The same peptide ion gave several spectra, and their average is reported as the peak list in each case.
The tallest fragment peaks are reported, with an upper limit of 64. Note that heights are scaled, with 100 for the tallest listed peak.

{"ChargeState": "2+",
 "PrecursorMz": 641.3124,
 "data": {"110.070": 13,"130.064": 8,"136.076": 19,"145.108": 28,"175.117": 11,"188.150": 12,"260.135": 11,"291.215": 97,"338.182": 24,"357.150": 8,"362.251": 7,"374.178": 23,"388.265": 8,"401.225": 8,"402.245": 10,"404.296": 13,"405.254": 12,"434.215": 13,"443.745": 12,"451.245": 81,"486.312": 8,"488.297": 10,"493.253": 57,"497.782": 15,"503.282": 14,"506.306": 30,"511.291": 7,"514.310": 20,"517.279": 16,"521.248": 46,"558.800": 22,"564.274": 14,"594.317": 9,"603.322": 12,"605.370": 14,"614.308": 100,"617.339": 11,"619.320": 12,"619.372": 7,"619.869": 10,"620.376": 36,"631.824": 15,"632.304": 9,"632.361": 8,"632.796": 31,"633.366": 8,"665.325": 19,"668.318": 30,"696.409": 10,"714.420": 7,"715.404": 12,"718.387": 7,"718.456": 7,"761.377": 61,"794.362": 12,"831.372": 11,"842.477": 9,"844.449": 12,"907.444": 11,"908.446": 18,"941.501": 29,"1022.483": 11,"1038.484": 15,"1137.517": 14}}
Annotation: y1 +K[+144.1021] = 291.215; y2 +C[+57.0215] = 451.245; y3 +Y = 614.308; y4 +F = 761.377; y5 +F = 908.446; y6 +N = 1022.483; b1 +[+144.1021]-D = 260.135; b2 +N = 374.178; b3 +F = 521.248; b4 +F = 668.318; b5 +Y = 831.372; y2-17 = 434.215; b2-17 = 357.150; a3 = 493.253; prec-18^2+ = 632.304; prec-17^2+ = 632.796; Imm-Y = 136.076; cleaved tag = 145.108
Peptide call: [+144.1021]-DNFFYC[+57.0215]K[+144.1021]
Est. probability: 0.99
Next best: none in contention
Chemical formula: C54[13C]6H84N12[15N]2O15S
Calculated monoisotopic mass: 1280.6103 Da
Cleavages seen: 6 of 6
Residues whose order the peaks leave open: none

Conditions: The sample analysed here came from Plasmodium falciparum. For these spectra the fragmentation method was HCD.